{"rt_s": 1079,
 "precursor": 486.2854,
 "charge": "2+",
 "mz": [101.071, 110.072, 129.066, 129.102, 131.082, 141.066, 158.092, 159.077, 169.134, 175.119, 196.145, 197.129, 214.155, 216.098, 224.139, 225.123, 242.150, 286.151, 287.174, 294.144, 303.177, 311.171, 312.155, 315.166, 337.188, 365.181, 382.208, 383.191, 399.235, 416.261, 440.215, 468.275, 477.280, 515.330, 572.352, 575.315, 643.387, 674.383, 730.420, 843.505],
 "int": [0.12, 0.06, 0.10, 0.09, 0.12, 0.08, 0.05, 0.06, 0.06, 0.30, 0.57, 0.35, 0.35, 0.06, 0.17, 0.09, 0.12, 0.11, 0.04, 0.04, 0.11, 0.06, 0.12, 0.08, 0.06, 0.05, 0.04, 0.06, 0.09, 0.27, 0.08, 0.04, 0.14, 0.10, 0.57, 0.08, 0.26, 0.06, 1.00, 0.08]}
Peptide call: QLSAGVIQR
P(correct): 99%
Lower-ranked matches: nothing close
Mods: none
Formula: C41H74N14O13
Explained intensity: 76%
Backbone bonds with an ion: 8 of 8
Protein: Circularly permuted ATP-grasp type 2 domain-containing protein (A1356_02620, A0A177NX68)
Location: 83-91
Measured neutral mass: 970.556 Da
Peak annotations:
ion	m/z
a1	101.071
int(AG)	129.066
int(SA-CO)	131.082
int(SA-H2O)	141.066
y1-NH3	158.092
int(SA)	159.077
y1	175.119
a2	214.155
int(SAG)	216.098
b2-H2O	224.139
b2-NH3	225.123
b2	242.150
y2-NH3	286.151
y2	303.177
b3-H2O	311.171
b3-NH3	312.155
int(SAGV)	315.166
b4-H2O	382.208
b4-NH3	383.191
y3-NH3	399.235
y3	416.261
b5-NH3	440.215
prec-H2O++	477.280
y4	515.330
y5	572.352
y6	643.387
y7	730.420
y8	843.505

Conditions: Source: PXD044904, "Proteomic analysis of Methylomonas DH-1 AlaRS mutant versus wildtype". Organism: Methylomonas sp. Experimental condition: strain: DH-1; material: cells; medium: nitrate mineral salts medium with 20% methane. Protease: trypsin. MS instrument: Q Exactive Plus | fragmentation: HCD.